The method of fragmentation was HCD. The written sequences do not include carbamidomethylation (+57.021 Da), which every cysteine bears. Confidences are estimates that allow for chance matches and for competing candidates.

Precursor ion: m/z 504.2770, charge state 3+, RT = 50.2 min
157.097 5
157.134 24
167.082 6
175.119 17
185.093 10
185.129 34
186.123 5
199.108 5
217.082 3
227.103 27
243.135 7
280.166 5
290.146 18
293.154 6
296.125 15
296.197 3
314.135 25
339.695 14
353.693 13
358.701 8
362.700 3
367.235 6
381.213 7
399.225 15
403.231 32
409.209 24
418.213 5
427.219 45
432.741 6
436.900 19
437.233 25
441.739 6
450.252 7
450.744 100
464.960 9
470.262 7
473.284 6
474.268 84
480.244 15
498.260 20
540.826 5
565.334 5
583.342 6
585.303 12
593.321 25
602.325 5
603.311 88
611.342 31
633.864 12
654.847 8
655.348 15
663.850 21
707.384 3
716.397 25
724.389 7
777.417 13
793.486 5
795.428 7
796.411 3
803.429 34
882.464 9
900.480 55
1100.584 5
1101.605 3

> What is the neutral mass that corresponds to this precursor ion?
That works out to 1509.809 Da: (m/z − 1.00728) × 3.

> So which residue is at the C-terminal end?
The residue is arginine (R).

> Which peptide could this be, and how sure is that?
IAPESIPSLEALN[Deamidated]R
Confidence: high, 99%

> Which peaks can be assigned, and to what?
175.119 [y1], 290.146 [y2], 403.231 [y3], 474.268 [y4], 603.311 [y5], 716.397 [y6], 358.701 [y6^2], 803.429 [y7], 900.480 [y8], 450.744 [y8^2], 663.850 [y12^2], 185.129 [b2], 498.260 [b5], 611.342 [b6], 795.428 [b8], 585.303 [y5-H2O], 293.154 [y5-H2O^2], 882.464 [y8-H2O], 441.739 [y8-H2O^2], 654.847 [y12-H2O^2], 480.244 [b5-H2O], 777.417 [b8-H2O], 157.134 [a2], 470.262 [a5], 583.342 [a6], 157.097 [int(PS-CO)], 167.082 [int(PS-H2O)], 185.093 [int(PS)], 199.108 [int(PE-CO)], 217.082 [int(ES)], 227.103 [int(PE)], 243.135 [int(LE)], 296.125 [int(PES-H2O)], 314.135 [int(PES)], 427.219 [int(PESI)]

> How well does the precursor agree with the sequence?
Theoretical m/z 504.2752; mass error +3.5 ppm.

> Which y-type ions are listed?
y1, y2, y3, y4, y5, y6, y7, y8 and y12.

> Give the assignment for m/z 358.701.
The peak at m/z 358.701 comes from y6^2, that is, the last 6 residues (LEALNR), charge 2+.